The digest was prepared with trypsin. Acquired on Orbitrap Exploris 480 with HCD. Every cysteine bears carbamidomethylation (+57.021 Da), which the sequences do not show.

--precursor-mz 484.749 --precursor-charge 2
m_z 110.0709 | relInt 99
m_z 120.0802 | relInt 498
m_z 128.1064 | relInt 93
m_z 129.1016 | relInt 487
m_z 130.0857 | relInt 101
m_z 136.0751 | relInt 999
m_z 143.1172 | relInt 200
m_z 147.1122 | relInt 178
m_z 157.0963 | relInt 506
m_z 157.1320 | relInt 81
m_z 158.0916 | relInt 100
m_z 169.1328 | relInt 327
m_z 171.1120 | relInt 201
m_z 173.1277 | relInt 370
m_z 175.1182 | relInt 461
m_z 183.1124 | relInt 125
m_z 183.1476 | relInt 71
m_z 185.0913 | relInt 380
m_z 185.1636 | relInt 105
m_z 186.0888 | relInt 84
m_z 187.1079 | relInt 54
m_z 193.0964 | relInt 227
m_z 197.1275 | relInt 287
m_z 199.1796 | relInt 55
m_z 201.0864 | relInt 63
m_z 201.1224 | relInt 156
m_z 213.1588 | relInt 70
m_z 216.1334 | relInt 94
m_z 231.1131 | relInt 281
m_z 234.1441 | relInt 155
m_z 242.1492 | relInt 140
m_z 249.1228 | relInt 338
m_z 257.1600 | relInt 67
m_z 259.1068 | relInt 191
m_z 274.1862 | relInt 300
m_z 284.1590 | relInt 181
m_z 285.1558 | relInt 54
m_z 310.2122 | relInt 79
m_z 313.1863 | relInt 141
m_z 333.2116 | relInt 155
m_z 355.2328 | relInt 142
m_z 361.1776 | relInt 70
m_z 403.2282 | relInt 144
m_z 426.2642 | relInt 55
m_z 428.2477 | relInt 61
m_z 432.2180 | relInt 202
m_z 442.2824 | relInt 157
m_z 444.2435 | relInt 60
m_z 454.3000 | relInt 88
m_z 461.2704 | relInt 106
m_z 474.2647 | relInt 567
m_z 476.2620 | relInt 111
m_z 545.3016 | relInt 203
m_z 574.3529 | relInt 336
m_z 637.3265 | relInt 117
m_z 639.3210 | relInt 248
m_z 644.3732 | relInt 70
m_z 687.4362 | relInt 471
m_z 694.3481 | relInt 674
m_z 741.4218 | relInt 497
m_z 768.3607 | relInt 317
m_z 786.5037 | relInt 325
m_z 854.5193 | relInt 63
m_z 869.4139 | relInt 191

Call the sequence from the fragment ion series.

For the precursor at m/z 484.749 in charge state 2+, the neutral mass is 967.483 Da.

From the C-terminus, the y series, with water plus one proton (19.018) as its origin:
y1 175.1182: +156.1004 = R
y? 476.2620: +301.1438 = an unread stretch
y? 639.3210: +163.0590 = Y
y? 768.3607: +129.0397 = E
y? 869.4139: +101.0532 = T
From the last y ion to the whole peptide (MH+): 99.08 = V

Partial sequence: VTEY(301.1438 Da)R.

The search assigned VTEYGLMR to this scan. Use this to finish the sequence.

GLM accounts for the 301.1438 gap (calc. 301.146).
The whole peptide comes to 967.480 Da, against 967.483 measured.

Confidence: confident, 99%
Peak identities: 136.08 (imm. Y) | 175.12 (y1+) | 173.13 (a2+) | 768.36 (y6+) | 639.32 (y5+) | 869.41 (y7+) | 201.12 (b2+) | 183.11 (b2-H2O+) | 476.26 (y4+) | 158.09 (y1-NH3+)
Further peaks fit a co-eluting peptide: VANPSKIPVIAGER, 3+, precursor 484.28. Ions: 171.11 (b2+) | 285.16 (b3+) | 432.22 (y4+) | 545.30 (y5+) | 644.37 (y6+) | 741.42 (y7+)